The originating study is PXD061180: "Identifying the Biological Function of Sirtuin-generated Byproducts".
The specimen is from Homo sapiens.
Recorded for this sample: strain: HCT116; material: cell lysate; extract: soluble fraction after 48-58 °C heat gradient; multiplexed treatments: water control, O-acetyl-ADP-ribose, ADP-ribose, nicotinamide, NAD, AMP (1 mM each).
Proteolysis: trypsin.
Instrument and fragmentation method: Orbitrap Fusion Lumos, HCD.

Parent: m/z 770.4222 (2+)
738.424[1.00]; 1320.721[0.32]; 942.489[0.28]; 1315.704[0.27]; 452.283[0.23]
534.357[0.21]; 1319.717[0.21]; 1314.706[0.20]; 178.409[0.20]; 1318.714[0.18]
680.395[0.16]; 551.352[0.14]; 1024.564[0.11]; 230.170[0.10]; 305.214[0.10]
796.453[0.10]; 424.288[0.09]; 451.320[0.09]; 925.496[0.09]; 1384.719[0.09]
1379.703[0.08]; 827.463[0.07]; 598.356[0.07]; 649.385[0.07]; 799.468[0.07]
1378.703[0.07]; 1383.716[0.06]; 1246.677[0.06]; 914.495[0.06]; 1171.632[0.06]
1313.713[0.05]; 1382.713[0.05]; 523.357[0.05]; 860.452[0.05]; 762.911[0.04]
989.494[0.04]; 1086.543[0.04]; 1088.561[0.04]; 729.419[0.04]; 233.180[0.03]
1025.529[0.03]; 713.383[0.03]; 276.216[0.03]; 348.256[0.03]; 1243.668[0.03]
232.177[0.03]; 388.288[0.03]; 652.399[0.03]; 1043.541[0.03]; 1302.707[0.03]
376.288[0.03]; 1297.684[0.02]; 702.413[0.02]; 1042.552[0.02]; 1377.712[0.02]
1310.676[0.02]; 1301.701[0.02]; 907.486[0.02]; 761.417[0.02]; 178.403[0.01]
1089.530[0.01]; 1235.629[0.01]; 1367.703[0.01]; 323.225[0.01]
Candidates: {"(+304.21)-FVEFDM(+15.99)K(+304.21)": "99%"}
PTMs: a TMTpro tag on the N-terminus, oxidation on M6 and a TMTpro tag on K7; Elemental formula: C59[13C]14H112N10[15N]4O19S; Calculated monoisotopic mass: 1538.8300 Da; Precursor mass error: -0.1 ppm; Matched intensity: 56%
Fragment assignments: 738.424 [p-CH4SO^2], 942.489 [b5], 452.283 [b1], 534.357 [y2-CH4SO], 680.395 [b3], 551.352 [b2], 1024.564 [y6-CH4SO], 305.214 [whole tag], 796.453 [y4-CH4SO], 424.288 [a1], 451.320 [y1], 925.496 [y5-CH4SO], 827.463 [b4], 598.356 [y2], 649.385 [y3-CH4SO], 799.468 [a4], 914.495 [a5], 523.357 [a2], 860.452 [y4], 989.494 [y5], 1088.561 [y6], 1025.529 [b6-CH4SO], 713.383 [y3], 652.399 [a3], 761.417 [p-H2O^2], 1089.530 [b6]